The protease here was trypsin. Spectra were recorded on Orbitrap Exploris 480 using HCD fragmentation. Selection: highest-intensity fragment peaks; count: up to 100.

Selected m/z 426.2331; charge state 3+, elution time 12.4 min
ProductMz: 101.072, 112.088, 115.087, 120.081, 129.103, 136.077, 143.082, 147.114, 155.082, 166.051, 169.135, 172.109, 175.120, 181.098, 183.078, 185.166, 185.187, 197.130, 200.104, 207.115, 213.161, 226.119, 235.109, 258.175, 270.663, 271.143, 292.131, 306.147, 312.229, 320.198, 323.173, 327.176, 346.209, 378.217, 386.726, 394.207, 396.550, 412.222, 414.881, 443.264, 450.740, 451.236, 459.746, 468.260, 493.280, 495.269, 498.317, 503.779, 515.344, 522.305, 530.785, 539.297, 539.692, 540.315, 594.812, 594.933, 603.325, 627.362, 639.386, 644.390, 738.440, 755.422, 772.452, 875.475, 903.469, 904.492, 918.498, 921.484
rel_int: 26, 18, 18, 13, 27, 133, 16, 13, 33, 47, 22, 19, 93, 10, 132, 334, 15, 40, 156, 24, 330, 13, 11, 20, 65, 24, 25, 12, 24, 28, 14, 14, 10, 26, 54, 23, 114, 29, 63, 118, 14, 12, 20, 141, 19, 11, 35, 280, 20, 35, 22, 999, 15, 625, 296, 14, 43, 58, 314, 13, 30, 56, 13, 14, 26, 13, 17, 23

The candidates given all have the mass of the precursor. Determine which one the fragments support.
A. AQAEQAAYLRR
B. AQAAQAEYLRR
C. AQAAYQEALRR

Candidate C: AQAAYQEALRR. Count the b and y ions that match: 6 for A, 7 for B and 12 for C.

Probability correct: 99%
Peak labels: y9 2+ 539.30; y10-NH3 2+ 594.81; y8 2+ 503.78; b2 200.10; y7 2+ 468.26; imm Y 136.08; b2-NH3 183.08; y1 175.12; y5-NH3 627.36; y6-NH3 755.42; y6 2+ 386.73; y10 2+ 603.33; y4-NH3 498.32; imm Q 101.07; y6-NH3 2+ 378.22; int. YQ 292.13; b3 271.14; int. AY-CO 207.12; y9-NH3 2+ 530.79; y7-NH3 2+ 459.75; y4 2+ 258.18; y4 515.34; a2 172.11; imm R-NH3 112.09; int. AA-CO 115.09; int. AA 143.08; y5 644.39; y6 772.45; int. AAY 306.15; y8-NH3 2+ 495.27; int. AY 235.11
Likely co-fragmented peptide: LVVPPQAK/2 at m/z 426.27, with y1 147.11; b2 213.16; b3 312.23; y3 346.21; y4 443.26; y5 540.32; y6 639.39